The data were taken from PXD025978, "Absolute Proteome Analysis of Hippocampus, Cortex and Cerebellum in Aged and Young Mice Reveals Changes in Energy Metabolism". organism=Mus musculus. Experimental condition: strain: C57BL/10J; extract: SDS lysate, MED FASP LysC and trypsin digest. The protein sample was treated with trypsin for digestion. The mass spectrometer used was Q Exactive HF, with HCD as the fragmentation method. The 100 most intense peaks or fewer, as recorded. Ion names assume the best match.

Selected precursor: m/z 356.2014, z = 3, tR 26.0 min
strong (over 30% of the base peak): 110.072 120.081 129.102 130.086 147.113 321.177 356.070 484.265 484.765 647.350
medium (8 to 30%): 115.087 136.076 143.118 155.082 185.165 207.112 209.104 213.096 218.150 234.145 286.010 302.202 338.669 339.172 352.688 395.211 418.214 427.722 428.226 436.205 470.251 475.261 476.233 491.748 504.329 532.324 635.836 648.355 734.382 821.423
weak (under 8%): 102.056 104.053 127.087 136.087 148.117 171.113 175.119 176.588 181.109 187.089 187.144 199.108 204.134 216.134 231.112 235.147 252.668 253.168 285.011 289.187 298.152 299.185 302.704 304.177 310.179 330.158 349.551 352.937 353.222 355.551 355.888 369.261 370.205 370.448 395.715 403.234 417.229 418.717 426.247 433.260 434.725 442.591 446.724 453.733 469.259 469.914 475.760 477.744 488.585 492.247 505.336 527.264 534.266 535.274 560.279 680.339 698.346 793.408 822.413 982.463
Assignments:
147.113 y1
234.145 y2
321.177 y3
436.205 y4
427.722 y7^2
484.265 y8^2
369.261 b3
532.324 b4
417.229 b7^2
129.102 y1-18
130.086 y1-17
216.134 y2-18
475.261 y8-18^2
185.165 a2
504.329 a4
534.266 internal RYVD
136.076 imm. Y
148.117 y1 iso1
235.147 y2 iso1
428.226 y7^2 iso1
475.760 y8-18^2 iso1
484.765 y8^2 iso1
505.336 a4 iso1
Leading candidate: VLRYVDSSK - 0.99
PTMs: none; Formula: C47H79N13O15; Precursor error: +0.5 ppm; Share of listed intensity explained: 39%; Bond coverage: 8 of 8; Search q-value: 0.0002; Source protein: Peptidyl-prolyl cis-trans isomerase D (Ppid, Q9CR16); Location: 249-257; Neutral mass: 1065.582 Da; Order not shown by the fragments: none